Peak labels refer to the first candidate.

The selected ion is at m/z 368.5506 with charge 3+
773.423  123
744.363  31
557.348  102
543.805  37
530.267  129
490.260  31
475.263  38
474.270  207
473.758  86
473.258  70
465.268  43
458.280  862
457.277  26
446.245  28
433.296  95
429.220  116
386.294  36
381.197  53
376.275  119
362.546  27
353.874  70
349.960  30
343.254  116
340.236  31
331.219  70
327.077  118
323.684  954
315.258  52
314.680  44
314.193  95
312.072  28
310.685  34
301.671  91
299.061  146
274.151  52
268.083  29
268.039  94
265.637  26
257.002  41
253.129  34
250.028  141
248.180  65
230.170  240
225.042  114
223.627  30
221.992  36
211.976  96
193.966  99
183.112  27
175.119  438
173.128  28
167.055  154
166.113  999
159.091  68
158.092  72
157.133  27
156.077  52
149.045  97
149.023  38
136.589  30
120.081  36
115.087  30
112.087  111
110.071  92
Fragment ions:
ion	m/z
R-NH3 immonium	112.087
y1-NH3	158.092
y2(2+)	166.113
y1	175.119
y3(2+)	223.627
tag ion	230.170
y4-NH3(2+)	265.637
y4(2+)	274.151
y2-NH3	314.193
y5-H2O(2+)	314.680
a1	315.258
y5(2+)	323.684
y2	331.219
b1	343.254
precursor-H2O(3+)	362.546
y6(2+)	381.197
y3-NH3	429.220
y3	446.245
b2	458.280
b6(2+)	465.268
y4-NH3	530.267
b3	557.348
y6-NH3	744.363
b5	773.423
Potential peptides:
#1 [TMT6plex]-IDVTDRR (very strong, 99%)
Precursor error: +0.2 ppm | Order not fixed by the main ion series: none

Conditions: The sample derives from Oceanidesulfovibrio marinus. The sample: run type: fraction series; strain: CS1; material: cells. Proteolysis was carried out with trypsin. Acquisition details: instrument Q Exactive Plus, fragmentation HCD.